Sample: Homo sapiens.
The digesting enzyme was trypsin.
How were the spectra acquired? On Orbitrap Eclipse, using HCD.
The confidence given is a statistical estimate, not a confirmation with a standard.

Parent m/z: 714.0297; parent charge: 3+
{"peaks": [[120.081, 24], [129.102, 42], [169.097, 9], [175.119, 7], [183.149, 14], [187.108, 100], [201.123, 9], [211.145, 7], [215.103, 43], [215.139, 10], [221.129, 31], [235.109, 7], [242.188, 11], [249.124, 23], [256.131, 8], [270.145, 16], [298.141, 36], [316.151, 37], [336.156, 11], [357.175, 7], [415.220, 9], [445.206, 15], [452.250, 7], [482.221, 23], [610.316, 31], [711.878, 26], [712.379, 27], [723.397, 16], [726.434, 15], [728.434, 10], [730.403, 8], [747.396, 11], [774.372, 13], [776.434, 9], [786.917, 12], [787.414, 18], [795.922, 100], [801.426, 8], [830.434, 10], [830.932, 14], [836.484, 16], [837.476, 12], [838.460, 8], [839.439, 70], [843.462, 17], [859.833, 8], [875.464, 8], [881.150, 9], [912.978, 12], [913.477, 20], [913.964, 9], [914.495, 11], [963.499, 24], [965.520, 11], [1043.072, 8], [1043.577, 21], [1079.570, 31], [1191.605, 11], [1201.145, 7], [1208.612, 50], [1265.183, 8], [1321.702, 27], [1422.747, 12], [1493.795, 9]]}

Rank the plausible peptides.
DVTFSPATIENELIKFC[+57.0215]R (confidence 99%)

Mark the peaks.
| m/z | ion |
|---|---|
| 120.081 | imm(F) |
| 169.097 | int PA |
| 175.119 | y1 |
| 187.108 | a2 |
| 201.123 | int VT |
| 215.103 | b2 |
| 215.139 | int TI |
| 221.129 | int TF-28 |
| 235.109 | int FS |
| 242.188 | int IK |
| 249.124 | int TF |
| 256.131 | int SPA |
| 270.145 | int PAT |
| 298.141 | b3-18 |
| 316.151 | b3 |
| 336.156 | int TFS |
| 415.220 | int ATIE |
| 445.206 | b4-18 |
| 482.221 | y3 |
| 610.316 | y4 |
| 711.878 | y11^2 |
| 712.379 | y11^2+i |
| 723.397 | y5 |
| 747.396 | y12^2 |
| 786.917 | y13-18^2 |
| 787.414 | y13-17^2 |
| 795.922 | y13^2 |
| 830.434 | y14-18^2 |
| 830.932 | y14-17^2 |
| 836.484 | y6 |
| 839.439 | y14^2 |
| 912.978 | y15^2 |
| 913.477 | y15^2+i |
| 963.499 | y16^2 |
| 965.520 | y7 |
| 1079.570 | y8 |
| 1208.612 | y9 |
| 1321.702 | y10 |
| 1422.747 | y11 |
| 1493.795 | y12 |

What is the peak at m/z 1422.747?
At m/z 1422.747 the ion is y11, which denotes the last 11 residues (TIENELIKFCR), charge 1+.

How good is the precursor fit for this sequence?
The mass error is +0.1 ppm, as the calculated m/z is 714.0296.

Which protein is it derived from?
Mesencephalic astrocyte-derived neurotrophic factor (MANF, P55145), residues 48 to 65.

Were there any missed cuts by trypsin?
1, namely after K15.